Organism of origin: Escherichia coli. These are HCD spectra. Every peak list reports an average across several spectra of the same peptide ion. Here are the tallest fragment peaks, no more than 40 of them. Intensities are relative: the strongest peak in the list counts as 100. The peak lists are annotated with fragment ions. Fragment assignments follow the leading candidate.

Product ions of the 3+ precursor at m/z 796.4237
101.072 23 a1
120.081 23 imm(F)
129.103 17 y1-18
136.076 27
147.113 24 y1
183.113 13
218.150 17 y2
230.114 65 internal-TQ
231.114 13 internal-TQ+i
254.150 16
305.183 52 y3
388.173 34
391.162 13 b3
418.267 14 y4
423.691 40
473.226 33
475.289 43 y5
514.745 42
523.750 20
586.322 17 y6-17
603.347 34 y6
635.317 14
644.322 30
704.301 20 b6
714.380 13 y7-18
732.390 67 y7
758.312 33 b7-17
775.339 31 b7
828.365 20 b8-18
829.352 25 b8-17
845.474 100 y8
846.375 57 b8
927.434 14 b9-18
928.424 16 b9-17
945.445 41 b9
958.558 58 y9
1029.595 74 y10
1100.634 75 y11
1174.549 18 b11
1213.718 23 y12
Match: QFDQGQAAVTQLAAIIEQGLSAK (prob. 99%)
Mods: none
Share of listed intensity explained: 80%
Residues the ladder does not order: Q1-D3, Q4-Q6, T10-Q11